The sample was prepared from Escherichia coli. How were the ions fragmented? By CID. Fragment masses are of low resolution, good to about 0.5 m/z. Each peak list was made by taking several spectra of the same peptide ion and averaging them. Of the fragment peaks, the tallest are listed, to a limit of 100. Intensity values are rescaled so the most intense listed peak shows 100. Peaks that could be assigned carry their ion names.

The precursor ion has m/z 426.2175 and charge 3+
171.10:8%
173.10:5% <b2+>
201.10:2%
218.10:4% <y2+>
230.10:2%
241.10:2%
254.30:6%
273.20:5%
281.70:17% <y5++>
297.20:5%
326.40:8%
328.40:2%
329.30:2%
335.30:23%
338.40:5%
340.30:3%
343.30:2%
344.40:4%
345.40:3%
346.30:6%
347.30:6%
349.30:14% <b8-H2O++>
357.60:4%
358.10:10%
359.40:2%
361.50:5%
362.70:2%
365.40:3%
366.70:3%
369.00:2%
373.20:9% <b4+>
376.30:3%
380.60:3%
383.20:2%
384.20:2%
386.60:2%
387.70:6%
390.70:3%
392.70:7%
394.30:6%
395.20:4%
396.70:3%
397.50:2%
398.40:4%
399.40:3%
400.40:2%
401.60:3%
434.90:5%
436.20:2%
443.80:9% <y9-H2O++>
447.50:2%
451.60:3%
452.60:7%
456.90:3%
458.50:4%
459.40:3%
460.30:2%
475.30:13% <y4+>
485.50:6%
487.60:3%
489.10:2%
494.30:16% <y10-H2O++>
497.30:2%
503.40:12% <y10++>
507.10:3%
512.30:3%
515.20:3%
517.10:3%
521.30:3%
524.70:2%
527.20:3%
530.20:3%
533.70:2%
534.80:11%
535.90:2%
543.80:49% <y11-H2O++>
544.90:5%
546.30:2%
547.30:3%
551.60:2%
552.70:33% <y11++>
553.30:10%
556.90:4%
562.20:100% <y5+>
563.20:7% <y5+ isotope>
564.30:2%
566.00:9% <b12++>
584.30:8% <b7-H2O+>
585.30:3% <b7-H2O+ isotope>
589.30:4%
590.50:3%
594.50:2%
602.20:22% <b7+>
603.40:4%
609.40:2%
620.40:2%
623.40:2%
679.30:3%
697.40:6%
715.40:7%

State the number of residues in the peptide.
13 residues long.

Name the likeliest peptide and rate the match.
ATVTGDGLSQEAK, 99%

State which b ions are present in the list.
b2, b4, b7 and b12.